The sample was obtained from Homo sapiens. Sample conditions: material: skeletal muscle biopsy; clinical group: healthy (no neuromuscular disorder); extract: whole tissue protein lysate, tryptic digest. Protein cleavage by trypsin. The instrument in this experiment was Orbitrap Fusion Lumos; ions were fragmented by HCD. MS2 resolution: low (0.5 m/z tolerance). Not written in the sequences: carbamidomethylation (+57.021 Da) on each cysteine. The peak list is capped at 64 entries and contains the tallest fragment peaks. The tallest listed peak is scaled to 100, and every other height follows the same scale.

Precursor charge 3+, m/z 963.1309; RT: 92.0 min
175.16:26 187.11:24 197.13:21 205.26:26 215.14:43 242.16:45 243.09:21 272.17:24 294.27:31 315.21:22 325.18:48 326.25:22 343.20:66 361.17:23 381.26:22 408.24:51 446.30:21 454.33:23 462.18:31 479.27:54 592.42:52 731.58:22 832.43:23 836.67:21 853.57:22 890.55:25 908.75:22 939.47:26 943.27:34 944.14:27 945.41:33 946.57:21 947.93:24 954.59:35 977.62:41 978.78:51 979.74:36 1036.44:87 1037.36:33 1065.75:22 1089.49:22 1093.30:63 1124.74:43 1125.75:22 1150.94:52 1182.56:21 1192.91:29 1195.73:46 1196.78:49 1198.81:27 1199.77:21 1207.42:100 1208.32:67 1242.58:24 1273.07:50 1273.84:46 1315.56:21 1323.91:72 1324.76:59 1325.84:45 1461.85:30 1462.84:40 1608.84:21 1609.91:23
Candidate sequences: {"AGLTMN(deam)DIDAFEFHEAFSGQILANFK": 0.35, "AGLTMNDIDAFEFHEAFSGQILANFK selected as M+1": 0.20}
Observed mass: 2886.371 Da
Explained peaks for the first candidate: y2 = 294.27, y3 = 408.24, y4 = 479.27, y5 = 592.42, y8 = 890.55, y9 = 977.62, y10 = 1124.74, y11 = 1195.73, y13 = 1461.85, y13++ = 731.58, y14 = 1608.84, y16++ = 943.27, y17++ = 978.78, y18++ = 1036.44, y21++ = 1207.42, y22++ = 1273.07, y23++ = 1323.91, b3 = 242.16, b4 = 343.20, y21-H2O++ = 1198.81, b4-H2O = 325.18, a4 = 315.21, y10 iso1 = 1125.75, y14 iso1 = 1609.91